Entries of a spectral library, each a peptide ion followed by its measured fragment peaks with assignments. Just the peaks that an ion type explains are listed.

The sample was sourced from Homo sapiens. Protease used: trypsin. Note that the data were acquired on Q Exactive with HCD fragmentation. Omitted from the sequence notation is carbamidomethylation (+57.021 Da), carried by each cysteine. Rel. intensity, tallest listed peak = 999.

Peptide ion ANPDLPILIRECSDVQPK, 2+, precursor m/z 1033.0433
129.102 204 y_1-H2O
147.113 131 y_1
186.087 179 b_2
213.087 179 internal PD
226.155 173 y_2-H2O
244.165 999 y_2
326.170 158 internal PDL
354.214 87 y_3-H2O
355.197 150 y_3-NH3
372.224 61 y_3
398.166 146 b_4
471.292 223 y_4
494.224 96 b_5-NH3
511.250 142 b_5
777.916 183 y_13 2+
940.498 396 y_16 2+
1024.531 75 precursor-NH3 2+
1231.606 62 y_10
1344.689 65 y_11
1537.804 74 y_13-NH3
1554.828 500 y_13
1594.785 362 b_14
1693.858 128 b_15
1793.925 99 a_16
1821.915 602 b_16
Est. probability: 99%

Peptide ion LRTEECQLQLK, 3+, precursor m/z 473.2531
101.071 277 imm. Q
102.055 352 imm. E
129.102 439 y_1-H2O
130.086 325 y_1-NH3
133.043 503 imm. C(cam)
147.113 496 y_1
242.149 328 internal QL
253.166 300 b_2-NH3
260.197 491 y_2
270.192 230 b_2
289.096 114 internal CQ
315.165 116 b_5 2+
370.244 200 y_3-H2O
371.226 269 y_3-NH3
388.254 226 y_3
500.282 665 b_4
501.338 634 y_4
601.330 287 a_5
611.315 160 b_5-H2O
612.369 463 y_5-NH3
629.324 999 b_5
629.395 228 y_5
789.352 158 b_6
789.428 135 y_6
917.412 220 b_7
Est. probability: 99%